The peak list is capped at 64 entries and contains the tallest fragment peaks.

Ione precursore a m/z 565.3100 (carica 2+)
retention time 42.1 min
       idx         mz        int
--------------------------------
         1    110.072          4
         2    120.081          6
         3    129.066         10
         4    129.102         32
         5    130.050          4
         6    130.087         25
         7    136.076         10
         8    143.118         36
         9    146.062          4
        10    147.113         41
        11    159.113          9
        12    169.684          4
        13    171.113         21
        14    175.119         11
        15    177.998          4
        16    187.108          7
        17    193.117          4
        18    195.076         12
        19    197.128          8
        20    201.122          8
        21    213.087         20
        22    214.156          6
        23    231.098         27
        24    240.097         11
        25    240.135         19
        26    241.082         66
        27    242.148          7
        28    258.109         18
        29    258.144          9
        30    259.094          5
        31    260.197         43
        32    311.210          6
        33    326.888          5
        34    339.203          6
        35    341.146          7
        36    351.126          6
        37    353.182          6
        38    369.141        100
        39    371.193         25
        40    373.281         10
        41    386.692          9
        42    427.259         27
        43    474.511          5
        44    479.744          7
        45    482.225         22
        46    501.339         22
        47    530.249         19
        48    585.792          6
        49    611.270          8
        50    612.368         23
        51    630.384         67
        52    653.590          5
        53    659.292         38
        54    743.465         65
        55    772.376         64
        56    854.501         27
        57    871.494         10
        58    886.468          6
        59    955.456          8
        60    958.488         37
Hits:
* EEQLQ(deam)QILK, probability 0.99
Precursor mass error: +2.5 ppm
Bond coverage: 7 of 8
Precursor neutral mass: 1128.605 Da
What each peak is:
- y1, 147.113
- y2, 260.197
- y3, 373.281
- y4, 501.339
- y5, 630.384
- y6, 743.465
- b2, 259.094
- y1-18, 129.102
- y1-17, 130.087
- y7-17, 854.501
- b2-18, 241.082
- b3-18, 369.141
- b4-18, 482.225
- b5-18, 611.270
- a2, 231.098
- int QL-28, 214.156
- int EQ-18, 240.097
- int QL, 242.148
- int EQ, 258.109
- int EQL-18, 353.182
- int EQL, 371.193

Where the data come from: organism=Homo sapiens. The proteins had been digested by trypsin. Fragmentation = HCD.